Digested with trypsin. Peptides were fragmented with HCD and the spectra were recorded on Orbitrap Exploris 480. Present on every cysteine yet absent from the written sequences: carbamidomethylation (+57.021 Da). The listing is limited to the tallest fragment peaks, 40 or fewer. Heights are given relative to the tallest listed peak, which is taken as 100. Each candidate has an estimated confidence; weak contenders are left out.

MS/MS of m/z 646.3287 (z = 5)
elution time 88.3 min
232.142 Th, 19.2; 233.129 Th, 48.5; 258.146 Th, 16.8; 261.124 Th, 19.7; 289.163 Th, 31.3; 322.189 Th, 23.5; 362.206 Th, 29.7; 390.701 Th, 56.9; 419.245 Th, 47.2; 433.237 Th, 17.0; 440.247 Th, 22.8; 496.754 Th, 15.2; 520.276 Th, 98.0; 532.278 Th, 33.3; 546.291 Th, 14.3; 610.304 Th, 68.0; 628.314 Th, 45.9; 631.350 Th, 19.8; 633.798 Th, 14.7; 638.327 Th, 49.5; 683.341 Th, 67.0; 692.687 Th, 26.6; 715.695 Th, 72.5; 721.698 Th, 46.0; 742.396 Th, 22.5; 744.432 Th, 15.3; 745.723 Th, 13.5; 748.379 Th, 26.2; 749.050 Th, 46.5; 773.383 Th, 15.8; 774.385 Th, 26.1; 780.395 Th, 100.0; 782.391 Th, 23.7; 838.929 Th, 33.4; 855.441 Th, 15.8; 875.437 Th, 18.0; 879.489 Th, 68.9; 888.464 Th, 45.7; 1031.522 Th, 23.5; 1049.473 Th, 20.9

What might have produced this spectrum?
FRVEPLHPDQDQTLVHYSVWPYSASQK
Confidence: very strong, 99%

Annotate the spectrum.
m/z 233.129: internal-PY-CO
m/z 258.146: y2-NH3
m/z 261.124: internal-PY
m/z 362.206: y3
m/z 390.701: y7^2+
m/z 440.247: b7^2+
m/z 520.276: y5
m/z 546.291: b9^2+
m/z 638.327: b16^3+
m/z 683.341: y6
m/z 692.687: b17^3+
m/z 721.698: b18^3+
m/z 773.383: b13-H2O^2+
m/z 780.395: y7
m/z 782.391: b13^2+
m/z 838.929: b14^2+
m/z 879.489: b7
m/z 888.464: b15^2+

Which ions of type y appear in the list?
y3, y5, y6 and y7.